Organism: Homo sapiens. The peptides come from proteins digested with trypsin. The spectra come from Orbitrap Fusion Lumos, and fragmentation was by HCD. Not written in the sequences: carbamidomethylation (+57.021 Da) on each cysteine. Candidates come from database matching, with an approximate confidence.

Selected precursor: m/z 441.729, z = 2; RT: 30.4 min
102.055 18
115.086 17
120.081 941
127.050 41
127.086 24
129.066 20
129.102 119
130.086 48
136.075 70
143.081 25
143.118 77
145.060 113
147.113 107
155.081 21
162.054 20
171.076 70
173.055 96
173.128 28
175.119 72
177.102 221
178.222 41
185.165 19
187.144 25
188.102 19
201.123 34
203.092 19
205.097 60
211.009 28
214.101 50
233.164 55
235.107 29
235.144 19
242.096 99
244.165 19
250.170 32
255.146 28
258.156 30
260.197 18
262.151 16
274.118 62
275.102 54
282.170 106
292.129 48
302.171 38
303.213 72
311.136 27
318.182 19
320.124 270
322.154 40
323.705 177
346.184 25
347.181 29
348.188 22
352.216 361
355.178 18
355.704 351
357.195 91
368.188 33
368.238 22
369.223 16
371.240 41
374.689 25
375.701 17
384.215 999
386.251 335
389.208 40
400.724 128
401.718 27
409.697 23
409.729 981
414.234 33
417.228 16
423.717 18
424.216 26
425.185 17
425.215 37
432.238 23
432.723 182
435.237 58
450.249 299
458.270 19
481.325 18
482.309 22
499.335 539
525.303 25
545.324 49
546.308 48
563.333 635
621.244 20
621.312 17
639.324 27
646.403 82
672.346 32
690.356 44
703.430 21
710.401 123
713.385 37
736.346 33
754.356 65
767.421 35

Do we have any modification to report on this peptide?
Yes, specifically deamidation on N1 and oxidation on M5.

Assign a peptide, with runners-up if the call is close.
N[Deamidated]GFLM[Oxidation]RK 99%

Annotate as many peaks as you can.
  147.113 y1
  303.213 y2
  450.249 y3
  563.333 y4
  282.170 y4^2
  710.401 y5
  355.704 y5^2
  767.421 y6
  384.215 y6^2
  173.055 b2
  320.124 b3
  736.346 b6
  129.102 y1-18
  130.086 y1-17
  386.251 y3-64
  432.238 y3-18
  499.335 y4-64
  545.324 y4-18
  546.308 y4-17
  250.170 y4-64^2
  646.403 y5-64
  323.705 y5-64^2
  352.216 y6-64^2
  375.701 y6-17^2
  672.346 b6-64
  145.060 a2
  292.129 a3
  409.729 precursor-64^2
  432.723 precursor-18^2
  177.102 int. GF-28
  205.097 int. GF
  318.182 int. GFL
  417.228 int. LM[Oxidation]R
  120.081 imm(F)

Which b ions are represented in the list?
b2, b3 and b6.